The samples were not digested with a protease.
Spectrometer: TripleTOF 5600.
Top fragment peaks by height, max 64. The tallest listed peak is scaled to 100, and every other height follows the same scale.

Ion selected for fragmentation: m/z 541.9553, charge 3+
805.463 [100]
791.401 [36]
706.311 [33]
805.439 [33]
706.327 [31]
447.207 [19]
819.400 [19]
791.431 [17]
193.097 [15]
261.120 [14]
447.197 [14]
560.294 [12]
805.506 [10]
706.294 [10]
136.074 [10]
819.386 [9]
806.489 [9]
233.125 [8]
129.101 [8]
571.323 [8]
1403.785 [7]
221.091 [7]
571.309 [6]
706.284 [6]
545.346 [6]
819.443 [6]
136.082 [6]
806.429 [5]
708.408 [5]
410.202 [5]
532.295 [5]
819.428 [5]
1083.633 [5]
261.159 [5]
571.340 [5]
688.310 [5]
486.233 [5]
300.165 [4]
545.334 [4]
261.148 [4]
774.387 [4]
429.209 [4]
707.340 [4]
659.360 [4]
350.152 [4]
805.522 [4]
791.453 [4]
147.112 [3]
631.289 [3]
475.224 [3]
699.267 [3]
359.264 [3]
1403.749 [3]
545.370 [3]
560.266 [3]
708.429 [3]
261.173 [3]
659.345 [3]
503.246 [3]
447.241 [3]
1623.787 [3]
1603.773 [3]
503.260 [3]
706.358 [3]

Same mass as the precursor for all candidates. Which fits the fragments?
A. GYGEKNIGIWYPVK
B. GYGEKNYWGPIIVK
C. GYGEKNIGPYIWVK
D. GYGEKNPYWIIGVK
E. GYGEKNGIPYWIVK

GYGEKNGIPYWIVK, candidate E. The b and y ions that match come to 6 for A, 4 for B, 8 for C, 3 for D and 10 for E.

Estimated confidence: confident, 99%
Assigned peaks:
129.101,y1-H2O
136.074,Y immonium
147.112,y1
193.097,a2
221.091,b2
300.165,KNG internal
359.264,y3
410.202,b8++
429.209,GEKN internal
545.346,y4
631.289,b6-H2O
688.310,b7-H2O
706.311,b7
708.408,y5
791.401,a8
805.463,y6
819.400,b8
1403.785,y12